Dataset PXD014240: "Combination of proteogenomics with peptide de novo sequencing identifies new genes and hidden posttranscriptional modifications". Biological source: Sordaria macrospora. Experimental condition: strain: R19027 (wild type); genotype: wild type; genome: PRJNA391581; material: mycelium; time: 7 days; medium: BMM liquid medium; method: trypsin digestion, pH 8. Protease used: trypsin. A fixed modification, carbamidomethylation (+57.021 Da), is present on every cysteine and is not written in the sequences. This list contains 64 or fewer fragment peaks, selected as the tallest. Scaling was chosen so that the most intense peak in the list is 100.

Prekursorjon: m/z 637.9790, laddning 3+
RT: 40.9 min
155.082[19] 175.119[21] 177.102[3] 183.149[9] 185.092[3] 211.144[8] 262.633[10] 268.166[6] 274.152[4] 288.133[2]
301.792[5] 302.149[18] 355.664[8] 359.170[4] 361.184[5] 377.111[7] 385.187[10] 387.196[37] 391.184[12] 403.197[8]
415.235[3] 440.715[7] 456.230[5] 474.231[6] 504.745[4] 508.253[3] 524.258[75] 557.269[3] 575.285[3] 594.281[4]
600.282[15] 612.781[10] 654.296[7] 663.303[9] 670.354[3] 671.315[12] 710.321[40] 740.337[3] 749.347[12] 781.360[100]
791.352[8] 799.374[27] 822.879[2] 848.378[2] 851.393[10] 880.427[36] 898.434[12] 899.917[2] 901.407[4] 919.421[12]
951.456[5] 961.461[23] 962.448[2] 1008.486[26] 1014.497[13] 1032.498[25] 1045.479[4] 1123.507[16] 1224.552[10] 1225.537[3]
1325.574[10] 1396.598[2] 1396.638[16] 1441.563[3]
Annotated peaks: 175.119 y1, 387.196 y3, 524.258 y4, 262.633 y4^2, 710.321 y6, 355.664 y6^2, 781.360 y7, 391.184 y7^2, 880.427 y8, 440.715 y8^2, 951.456 y9, 1008.486 y10, 504.745 y10^2, 1123.507 y11, 1224.552 y12, 612.781 y12^2, 663.303 y13^2, 1396.638 y14, 749.347 y15^2, 822.879 y16^2, 851.393 y17^2, 899.917 y18^2, 600.282 y18^3, 211.144 b2, 268.166 b3, 415.235 b4, 961.461 b10, 1032.498 b11, 654.296 y13-H2O^2, 740.337 y15-H2O^2, 670.354 b7-H2O, 1014.497 b11-H2O, 183.149 a2, 155.082 PG internal, 302.149 PGF internal, 403.197 PGFT internal, 474.231 PGFTA internal, 575.285 PGFTAT internal
Proposed peptide: LPGFTATTDGAVAADHPDR
Match probability: 99%
Share of listed intensity explained: 80%; Protein match: CsbD-like domain-containing protein (SMACR_07519, A0A8S8ZYG0); Residues: 57-75; Measured neutral mass: 1910.915 Da; Order not shown by the fragments: A14-D15, P17-D18
Probably mixed in: NDM(ox)VQYFGER (2+, m/z 637.78): 361.184 y3, 377.111 b3, 508.253 y4, 671.315 y5, 799.374 y6, 898.434 y7, 1045.479 y8